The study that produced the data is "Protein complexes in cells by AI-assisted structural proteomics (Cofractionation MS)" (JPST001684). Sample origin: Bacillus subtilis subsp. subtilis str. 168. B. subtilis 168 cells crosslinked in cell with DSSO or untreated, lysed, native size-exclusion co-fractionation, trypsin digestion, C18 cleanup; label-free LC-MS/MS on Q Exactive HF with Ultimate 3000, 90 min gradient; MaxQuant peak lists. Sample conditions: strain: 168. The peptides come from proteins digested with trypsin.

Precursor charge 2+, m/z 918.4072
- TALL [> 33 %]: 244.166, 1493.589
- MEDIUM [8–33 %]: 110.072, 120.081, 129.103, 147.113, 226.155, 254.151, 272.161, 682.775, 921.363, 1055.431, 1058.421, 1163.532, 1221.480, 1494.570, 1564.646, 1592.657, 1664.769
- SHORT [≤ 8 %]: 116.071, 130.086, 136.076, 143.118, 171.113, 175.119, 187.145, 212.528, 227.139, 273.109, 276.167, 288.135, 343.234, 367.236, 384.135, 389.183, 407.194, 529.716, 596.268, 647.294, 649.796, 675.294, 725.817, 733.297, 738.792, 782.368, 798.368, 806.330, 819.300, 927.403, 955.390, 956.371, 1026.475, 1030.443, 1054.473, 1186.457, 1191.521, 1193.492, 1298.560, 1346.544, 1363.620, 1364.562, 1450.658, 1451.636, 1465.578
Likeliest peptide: GTFTMHMDHYE[Methyl]EVPK
Confidence in the match: probable
Precursor mass error: -1.1 ppm | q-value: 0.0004 | Protein: Elongation factor G (fusA, P80868) | Position in protein: 665-679 | Stretches of unproven order: G1-T4
Fragment annotation: 110.072 is imm H | 120.081 is imm F | 129.103 is y1-18 | 130.086 is y1-17 | 136.076 is imm Y | 147.113 is y1 | 226.155 is y2-18 | 227.139 is y2-17 | 244.166 is y2 | 273.109 is int E[Methyl]E | 288.135 is b3-18 | 343.234 is y3 | 384.135 is int HMD | 389.183 is b4-18 | 407.194 is b4 | 529.716 is b9^2+ | 647.294 is a6 | 649.796 is y10^2+ | 675.294 is b6 | 682.775 is b11^2+ | 806.330 is b7 | 921.363 is b8 | 1058.421 is b9 | 1193.492 is a10 | 1221.480 is b10 | 1346.544 is b11-18 | 1493.589 is b12 | 1592.657 is b13